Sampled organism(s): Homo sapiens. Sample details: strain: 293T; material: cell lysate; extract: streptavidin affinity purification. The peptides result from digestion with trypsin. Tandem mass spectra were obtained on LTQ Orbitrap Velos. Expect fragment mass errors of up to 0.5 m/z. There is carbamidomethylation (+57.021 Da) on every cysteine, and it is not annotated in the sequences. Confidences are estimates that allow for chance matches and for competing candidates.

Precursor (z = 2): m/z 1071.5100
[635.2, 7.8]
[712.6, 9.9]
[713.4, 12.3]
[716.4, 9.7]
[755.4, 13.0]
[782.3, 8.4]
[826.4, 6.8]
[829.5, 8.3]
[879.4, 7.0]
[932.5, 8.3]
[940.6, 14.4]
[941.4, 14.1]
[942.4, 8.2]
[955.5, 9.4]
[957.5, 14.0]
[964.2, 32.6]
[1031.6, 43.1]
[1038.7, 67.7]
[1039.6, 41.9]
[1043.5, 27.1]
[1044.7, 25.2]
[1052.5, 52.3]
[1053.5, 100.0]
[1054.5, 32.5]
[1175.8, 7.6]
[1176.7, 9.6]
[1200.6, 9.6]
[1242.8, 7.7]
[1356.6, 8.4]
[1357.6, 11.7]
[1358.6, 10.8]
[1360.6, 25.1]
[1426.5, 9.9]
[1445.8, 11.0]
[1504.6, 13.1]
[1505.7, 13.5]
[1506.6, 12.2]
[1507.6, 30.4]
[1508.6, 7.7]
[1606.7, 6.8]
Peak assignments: 635.2 b5, 716.4 y6, 782.3 b6, 829.5 y7, 932.5 y15-H2O^2, 957.5 y8, 1200.6 y10, 1360.6 y11, 1426.5 b11, 1507.6 y12, 1508.6 y12 iso1, 1606.7 y13
Top candidate: MEQM[Oxidation]VFCQDQIYSVVLK[Label:13C(6)15N(2)] (80%); alternatively M[Oxidation]EQMVFCQDQIYSVVLK[Label:13C(6)15N(2)] (15%)
The site of the modification is ambiguous.
Protein: Interferon-induced GTP-binding protein Mx2 (MX2, P20592); Residues: 574-590; Precursor neutral mass: 2141.005 Da